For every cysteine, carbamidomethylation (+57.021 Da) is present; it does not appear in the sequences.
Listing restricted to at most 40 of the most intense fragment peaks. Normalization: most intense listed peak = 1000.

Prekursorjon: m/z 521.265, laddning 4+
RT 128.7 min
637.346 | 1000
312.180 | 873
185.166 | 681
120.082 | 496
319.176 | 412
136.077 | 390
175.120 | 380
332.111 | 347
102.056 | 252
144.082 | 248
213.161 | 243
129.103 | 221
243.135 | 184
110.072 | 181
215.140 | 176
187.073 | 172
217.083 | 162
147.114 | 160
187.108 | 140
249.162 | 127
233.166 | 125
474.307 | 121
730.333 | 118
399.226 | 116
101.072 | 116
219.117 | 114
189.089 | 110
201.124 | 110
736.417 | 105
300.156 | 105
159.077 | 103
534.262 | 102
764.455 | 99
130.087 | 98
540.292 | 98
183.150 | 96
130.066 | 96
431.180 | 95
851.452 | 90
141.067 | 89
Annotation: 101.072 [imm. Q], 102.056 [imm. E], 110.072 [imm. H], 159.077 [int GE-CO], 175.120 [y1+], 185.166 [a2+], 187.073 [int GE], 187.108 [int VS], 189.089 [int SE-CO], 213.161 [b2+], 215.140 [int EL-CO], 217.083 [int SE], 243.135 [int EL], 300.156 [int GEL], 312.180 [y2+], 319.176 [y5++], 332.111 [int SED], 399.226 [b4+], 431.180 [int VSED], 534.262 [y9++], 540.292 [y4+], 637.346 [y5+], 736.417 [y6+]
Interpretation: IVGELEQM[+15.9949]VSEDVPLDHR
Posterior probability: 99%
Modifications: oxidation on M8
Bonds covered: 8 of 17
Protein: Vigilin (HDLBP, Q00341)

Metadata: The specimen is from Homo sapiens. Proteins were cut into peptides with trypsin. Fragmentation by HCD.